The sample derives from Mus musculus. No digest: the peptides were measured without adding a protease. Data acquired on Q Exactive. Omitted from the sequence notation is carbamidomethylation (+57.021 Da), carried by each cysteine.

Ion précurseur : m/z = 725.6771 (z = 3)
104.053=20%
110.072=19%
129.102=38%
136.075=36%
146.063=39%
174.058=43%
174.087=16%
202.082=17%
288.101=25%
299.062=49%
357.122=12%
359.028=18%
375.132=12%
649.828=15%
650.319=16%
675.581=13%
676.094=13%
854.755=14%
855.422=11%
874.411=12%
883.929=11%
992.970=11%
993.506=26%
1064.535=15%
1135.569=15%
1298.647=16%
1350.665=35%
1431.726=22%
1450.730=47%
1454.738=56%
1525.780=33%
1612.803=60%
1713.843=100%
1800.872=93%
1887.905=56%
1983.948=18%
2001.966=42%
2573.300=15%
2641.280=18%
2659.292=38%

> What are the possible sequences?
1) (+42.01)-MNSSTSAGVYANGNDNKKFK	very high, 99%

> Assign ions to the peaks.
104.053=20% M immonium
110.072=19% ?
129.102=38% y1-H2O
136.075=36% Y immonium
146.063=39% a1
174.058=43% b1
174.087=16% int NS-CO
202.082=17% int NS
288.101=25% b2
299.062=49% ?
357.122=12% b3-H2O
359.028=18% ?
375.132=12% b3
649.828=15% y11++
650.319=16% ?
675.581=13% ?
676.094=13% ?
854.755=14% ?
855.422=11% ?
874.411=12% ?
883.929=11% ?
992.970=11% y19-NH3++
993.506=26% ?
1064.535=15% y9
1135.569=15% y10
1298.647=16% y11
1350.665=35% ?
1431.726=22% ?
1450.730=47% ?
1454.738=56% y13
1525.780=33% y14
1612.803=60% y15
1713.843=100% y16
1800.872=93% y17
1887.905=56% y18
1983.948=18% y19-H2O
2001.966=42% y19
2573.300=15% ?
2641.280=18% ?
2659.292=38% ?

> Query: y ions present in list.
y9, y10, y11, y13, y14, y15, y16, y17, y18 and y19.

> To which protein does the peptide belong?
Polypyrimidine tract-binding protein 3 (Ptbp3, Q8BHD7), residues 1 to 20.